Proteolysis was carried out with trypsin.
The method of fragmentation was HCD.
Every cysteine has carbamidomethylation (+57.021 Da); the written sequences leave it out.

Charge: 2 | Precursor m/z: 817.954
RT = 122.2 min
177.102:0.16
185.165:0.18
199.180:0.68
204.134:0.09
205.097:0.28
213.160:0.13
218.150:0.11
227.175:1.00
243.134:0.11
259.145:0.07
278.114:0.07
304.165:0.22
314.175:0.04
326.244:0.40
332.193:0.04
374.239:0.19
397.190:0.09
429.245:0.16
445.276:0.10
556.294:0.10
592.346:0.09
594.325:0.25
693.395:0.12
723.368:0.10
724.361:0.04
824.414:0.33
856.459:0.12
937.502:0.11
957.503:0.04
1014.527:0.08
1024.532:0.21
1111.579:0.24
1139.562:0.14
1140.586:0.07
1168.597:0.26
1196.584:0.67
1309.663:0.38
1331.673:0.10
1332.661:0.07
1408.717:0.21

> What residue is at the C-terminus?
The residue is lysine (K).

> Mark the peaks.
218.150 = y2, 374.239 = y4, 594.325 = y6, 723.368 = y7, 824.414 = y8, 937.502 = y9, 1024.532 = y10, 1139.562 = y11, 1196.584 = y12, 1309.663 = y13, 227.175 = b2, 326.244 = b3, 199.180 = a2, 185.165 = int(IV-CO), 213.160 = int(IV), 278.114 = int(GYG)

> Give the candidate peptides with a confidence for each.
{"LIVLGDSLTEGYGVAK": 0.99}

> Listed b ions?
b2 and b3.